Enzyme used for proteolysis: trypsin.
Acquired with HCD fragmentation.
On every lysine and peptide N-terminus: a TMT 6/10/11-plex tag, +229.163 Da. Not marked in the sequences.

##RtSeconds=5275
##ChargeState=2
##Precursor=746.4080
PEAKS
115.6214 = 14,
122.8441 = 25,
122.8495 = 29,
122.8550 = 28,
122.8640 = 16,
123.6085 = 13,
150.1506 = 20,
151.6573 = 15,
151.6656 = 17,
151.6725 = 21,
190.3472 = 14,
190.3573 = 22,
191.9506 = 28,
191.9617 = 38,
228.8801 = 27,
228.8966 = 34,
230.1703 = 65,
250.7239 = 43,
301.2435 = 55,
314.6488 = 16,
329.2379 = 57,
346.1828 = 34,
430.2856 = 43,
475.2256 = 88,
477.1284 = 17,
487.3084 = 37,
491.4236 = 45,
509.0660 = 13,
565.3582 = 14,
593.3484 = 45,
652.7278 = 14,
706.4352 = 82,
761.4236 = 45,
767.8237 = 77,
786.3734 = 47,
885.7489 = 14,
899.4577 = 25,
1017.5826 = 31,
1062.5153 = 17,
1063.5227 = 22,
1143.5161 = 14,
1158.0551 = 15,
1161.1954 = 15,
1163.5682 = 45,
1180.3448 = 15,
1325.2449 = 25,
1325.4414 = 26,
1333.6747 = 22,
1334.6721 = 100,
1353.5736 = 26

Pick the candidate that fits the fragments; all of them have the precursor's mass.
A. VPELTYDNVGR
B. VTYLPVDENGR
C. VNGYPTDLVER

The answer is B.

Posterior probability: 0.99
Interpreted peaks: y3+ 346.1828, y4+ 475.2256, y7+ 786.3734, y8+ 899.4577, y9+ 1062.5153, y10+ 1163.5682, b1+ 329.2379, b2+ 430.2856, b3+ 593.3484, b4+ 706.4352, b7+ 1017.5826, a1+ 301.2435, a3+ 565.3582, whole tag 230.1703, y9+ M+1 1063.5227